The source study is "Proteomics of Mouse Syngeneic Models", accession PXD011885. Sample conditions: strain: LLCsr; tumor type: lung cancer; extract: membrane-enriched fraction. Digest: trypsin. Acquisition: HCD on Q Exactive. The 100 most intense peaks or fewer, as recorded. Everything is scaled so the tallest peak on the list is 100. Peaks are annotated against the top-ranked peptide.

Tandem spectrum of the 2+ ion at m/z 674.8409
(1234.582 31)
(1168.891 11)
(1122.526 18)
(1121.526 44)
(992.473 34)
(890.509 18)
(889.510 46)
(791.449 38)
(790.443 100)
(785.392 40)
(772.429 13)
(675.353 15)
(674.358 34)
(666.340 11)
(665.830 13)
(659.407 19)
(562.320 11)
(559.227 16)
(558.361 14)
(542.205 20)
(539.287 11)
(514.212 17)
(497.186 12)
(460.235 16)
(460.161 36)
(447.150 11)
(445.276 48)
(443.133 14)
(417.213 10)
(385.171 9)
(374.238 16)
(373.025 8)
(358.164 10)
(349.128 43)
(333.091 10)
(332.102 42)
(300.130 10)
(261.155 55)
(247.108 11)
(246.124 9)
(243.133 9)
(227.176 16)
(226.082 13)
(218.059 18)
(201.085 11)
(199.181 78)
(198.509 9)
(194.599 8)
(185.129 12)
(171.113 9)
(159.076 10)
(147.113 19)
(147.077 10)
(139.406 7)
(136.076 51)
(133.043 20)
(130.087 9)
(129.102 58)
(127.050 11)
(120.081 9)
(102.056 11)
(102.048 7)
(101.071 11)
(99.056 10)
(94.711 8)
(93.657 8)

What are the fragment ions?
y7 790.443, y1-H2O 129.102, y2 261.155, y4 445.276, y8 889.510, b3 332.102, y7 isotope 791.449, b4 460.161, a1 133.043, b5-NH3 542.205, y6 659.407, y1 147.113, b2 218.059, y8 isotope 890.509, b5 559.227, y3 374.238, y5 558.361, b4-NH3 443.133, y7-H2O 772.429, parent-H2O^2+ 665.830, int LA 185.129, Q immonium 101.071, int GNQ 300.130, int MTLA 417.213, y1-NH3 130.087

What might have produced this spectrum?
C[Carbamidomethyl]GNQVMTLALNK 99%